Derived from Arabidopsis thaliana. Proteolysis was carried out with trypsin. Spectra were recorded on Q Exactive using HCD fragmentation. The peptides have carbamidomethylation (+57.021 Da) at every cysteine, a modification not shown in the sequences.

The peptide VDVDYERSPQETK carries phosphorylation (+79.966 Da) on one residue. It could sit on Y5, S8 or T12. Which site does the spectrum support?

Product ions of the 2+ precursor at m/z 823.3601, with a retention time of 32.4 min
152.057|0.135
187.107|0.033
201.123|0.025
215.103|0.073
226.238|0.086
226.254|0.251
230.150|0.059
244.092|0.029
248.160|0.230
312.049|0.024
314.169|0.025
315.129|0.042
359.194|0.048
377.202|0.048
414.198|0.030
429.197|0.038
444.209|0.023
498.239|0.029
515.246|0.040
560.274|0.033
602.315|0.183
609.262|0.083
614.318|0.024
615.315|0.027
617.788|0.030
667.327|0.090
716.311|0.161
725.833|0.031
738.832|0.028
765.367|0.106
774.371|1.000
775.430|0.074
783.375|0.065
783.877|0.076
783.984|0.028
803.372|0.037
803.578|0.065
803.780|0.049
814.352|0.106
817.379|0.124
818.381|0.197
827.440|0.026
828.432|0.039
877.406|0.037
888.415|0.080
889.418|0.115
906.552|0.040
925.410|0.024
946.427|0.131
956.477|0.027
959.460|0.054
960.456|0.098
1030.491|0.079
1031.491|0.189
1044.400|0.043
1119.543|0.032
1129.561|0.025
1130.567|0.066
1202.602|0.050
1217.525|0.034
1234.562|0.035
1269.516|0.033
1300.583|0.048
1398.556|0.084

Modification site S8, peptide VDVDYERS[+79.9663]PQETK. Putting the modification on S8 matches b7 at 877.406 and y7 at 925.410; putting it on Y5 does not. With the modification on S8 there is a fit to y2 at 248.160, y5 at 602.315 and b11 at 1398.556; with it on T12 there is not.

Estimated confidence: very high
Assigned peaks:
| m/z | ion |
|---|---|
| 187.11 | a2 |
| 215.10 | b2 |
| 230.15 | y2-H2O |
| 248.16 | y2 |
| 314.17 | b3 |
| 359.19 | y3-H2O |
| 377.20 | y3 |
| 429.20 | b4 |
| 560.27 | y9-H3PO4^2+ |
| 602.32 | y5 |
| 609.26 | y9^2+ |
| 617.79 | y10-H3PO4^2+ |
| 667.33 | y11-H3PO4^2+ |
| 716.31 | y11^2+ |
| 774.37 | parent-H3PO4^2+ |
| 814.35 | parent-H2O^2+ |
| 827.44 | y7-H3PO4 |
| 877.41 | b7 |
| 925.41 | y7 |
| 946.43 | b8-H3PO4 |
| 956.48 | y8-H3PO4 |
| 1044.40 | b8 |
| 1119.54 | y9-H3PO4 |
| 1217.53 | y9 |
| 1234.56 | y10-H3PO4 |
| 1269.52 | b10 |
| 1300.58 | b11-H3PO4 |
| 1398.56 | b11 |
Probable co-eluting peptide: TVNEAVAAAPENSNTR (2+, m/z 822.40): b2 201.12, b4 444.21, b5 515.25, b6 614.32, y7 817.38, y8 888.42, y10 1030.49, y11 1129.56